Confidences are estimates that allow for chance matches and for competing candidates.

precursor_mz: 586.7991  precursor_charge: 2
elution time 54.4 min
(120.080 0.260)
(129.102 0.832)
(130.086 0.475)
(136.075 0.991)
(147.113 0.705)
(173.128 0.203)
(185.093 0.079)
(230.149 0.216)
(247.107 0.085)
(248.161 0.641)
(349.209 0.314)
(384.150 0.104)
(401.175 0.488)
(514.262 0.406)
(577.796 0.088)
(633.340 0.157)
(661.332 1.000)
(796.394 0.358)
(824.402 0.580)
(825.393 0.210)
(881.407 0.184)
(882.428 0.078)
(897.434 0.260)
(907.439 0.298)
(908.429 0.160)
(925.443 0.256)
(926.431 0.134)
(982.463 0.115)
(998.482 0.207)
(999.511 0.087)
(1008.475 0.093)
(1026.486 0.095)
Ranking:
1) REDLFYTTK: 99%
Backbone bonds with an ion: 6 of 8
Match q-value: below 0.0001
Residues whose order the peaks leave open: R1-D3
Peaks accounted for:
120.080 immonium F
129.102 y1-H2O
130.086 y1-NH3
136.075 immonium Y
147.113 y1
230.149 y2-H2O
248.161 y2
349.209 y3
384.150 b3-NH3
401.175 b3
514.262 b4
577.796 parent-H2O 2+
633.340 a5
661.332 b5
796.394 a6
824.402 b6
907.439 b7-H2O
925.443 b7
998.482 y8-H2O
1008.475 b8-H2O
1026.486 b8

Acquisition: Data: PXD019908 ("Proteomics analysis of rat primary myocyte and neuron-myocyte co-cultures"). The material is from Rattus norvegicus. The sample was digested using trypsin. Acquisition instrument: Q Exactive.